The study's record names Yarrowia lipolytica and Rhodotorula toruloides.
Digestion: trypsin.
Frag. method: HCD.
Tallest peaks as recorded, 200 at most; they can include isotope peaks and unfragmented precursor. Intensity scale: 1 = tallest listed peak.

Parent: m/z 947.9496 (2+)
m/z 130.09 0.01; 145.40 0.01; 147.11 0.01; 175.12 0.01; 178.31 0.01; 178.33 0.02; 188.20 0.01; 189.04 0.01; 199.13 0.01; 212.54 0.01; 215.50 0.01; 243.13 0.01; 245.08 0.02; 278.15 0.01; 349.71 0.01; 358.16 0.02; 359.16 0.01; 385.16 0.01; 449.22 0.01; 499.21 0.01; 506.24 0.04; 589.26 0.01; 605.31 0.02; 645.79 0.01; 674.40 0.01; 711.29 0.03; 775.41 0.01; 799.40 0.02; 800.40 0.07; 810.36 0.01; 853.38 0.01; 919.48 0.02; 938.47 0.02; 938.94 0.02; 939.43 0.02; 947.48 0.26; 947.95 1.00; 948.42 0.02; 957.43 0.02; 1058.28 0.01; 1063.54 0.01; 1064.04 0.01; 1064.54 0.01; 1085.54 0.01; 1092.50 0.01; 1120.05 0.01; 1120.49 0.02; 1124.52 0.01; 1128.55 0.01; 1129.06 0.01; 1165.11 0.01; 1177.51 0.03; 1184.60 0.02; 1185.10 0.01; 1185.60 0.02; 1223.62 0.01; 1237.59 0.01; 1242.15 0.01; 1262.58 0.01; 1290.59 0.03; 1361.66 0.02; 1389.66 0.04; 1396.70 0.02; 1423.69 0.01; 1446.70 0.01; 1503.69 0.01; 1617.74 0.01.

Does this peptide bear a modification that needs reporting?
Yep: N-ethylmaleimide on C1.

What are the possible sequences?
C[+125.0477]RNPDVFYGLVGGNMK (99%)

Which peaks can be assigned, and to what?
947.95: p 2+ | 1389.66: b11 | 506.24: y5 | 1290.59: b10 | 711.29: b5 | 1177.51: b9 | 1184.60: y11 | 1185.60: y11 isotope | 1120.49: b8 | 938.47: y9 | 1361.66: a11 | 939.43: p-H2O 2+ isotope | 938.94: p-H2O 2+ | 957.43: b7 | 605.31: y6 | 1396.70: y13 | 589.26: b9 2+ | 499.21: b3 | 1085.54: y10 | 810.36: b6 | 1617.74: b14 | 775.41: y8 | 278.15: y2 | 1446.70: b12 | 147.11: y1 | 1503.69: b13 | 385.16: b2 | 645.79: b10 2+ | 449.22: y4 | 130.09: y1-NH3